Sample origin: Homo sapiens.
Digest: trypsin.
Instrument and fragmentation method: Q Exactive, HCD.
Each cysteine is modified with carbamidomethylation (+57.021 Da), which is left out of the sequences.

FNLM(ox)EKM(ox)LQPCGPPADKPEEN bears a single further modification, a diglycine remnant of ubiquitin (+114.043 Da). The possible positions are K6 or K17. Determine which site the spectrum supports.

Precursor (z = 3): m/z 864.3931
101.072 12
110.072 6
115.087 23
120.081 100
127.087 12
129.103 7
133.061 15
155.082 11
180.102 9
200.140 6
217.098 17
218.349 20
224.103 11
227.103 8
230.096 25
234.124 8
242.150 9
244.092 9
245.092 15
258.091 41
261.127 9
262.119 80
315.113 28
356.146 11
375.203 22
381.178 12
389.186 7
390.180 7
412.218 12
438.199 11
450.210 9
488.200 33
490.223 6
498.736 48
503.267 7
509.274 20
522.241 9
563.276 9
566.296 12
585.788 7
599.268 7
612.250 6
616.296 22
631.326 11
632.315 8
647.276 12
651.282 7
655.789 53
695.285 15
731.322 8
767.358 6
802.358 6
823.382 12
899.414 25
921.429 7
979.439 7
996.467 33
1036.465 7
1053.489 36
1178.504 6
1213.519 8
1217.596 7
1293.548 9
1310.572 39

The modification resides on K6; written in full, FNLM(ox)EK(gg)M(ox)LQPCGPPADKPEEN. There is a fit between y9++ at 498.736, y12++ at 655.789 and y12+ at 1310.572 and K6, and none between y9++ at 498.736, y12++ at 655.789 and y12+ at 1310.572 and K17.

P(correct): 99%
Ion assignments: {"immonium Q": 101.072, "immonium F": 120.081, "internal GP-CO": 127.087, "y1+": 133.061, "internal GP": 155.082, "internal PE": 227.103, "internal PC-CO": 230.096, "a2+": 234.124, "internal LQ": 242.150, "y2-H2O+": 244.092, "b2-NH3+": 245.092, "internal PC": 258.091, "internal LM(ox)": 261.127, "b2+": 262.119, "internal PCG": 315.113, "internal PEE": 356.146, "b3+": 375.203, "internal PPAD": 381.178, "internal M(ox)LQ": 389.186, "internal K(gg)M(ox)": 390.180, "internal PADK": 412.218, "y8++": 450.210, "y4+": 488.200, "y9-NH3++": 490.223, "y9++": 498.736, "internal K(gg)M(ox)L": 503.267, "internal PPADK": 509.274, "b4+": 522.241, "y5-NH3+": 599.268, "y5+": 616.296, "internal K(gg)M(ox)LQ": 631.326, "y12-NH3++": 647.276, "b5+": 651.282, "y12++": 655.789, "y6+": 731.322, "y14-H2O++": 767.358, "y7+": 802.358, "y8+": 899.414, "y9-NH3+": 979.439, "y9+": 996.467, "y10-NH3+": 1036.465, "y10+": 1053.489, "y11+": 1213.519, "b9-CH4SO+": 1217.596, "y12-NH3+": 1293.548, "y12+": 1310.572}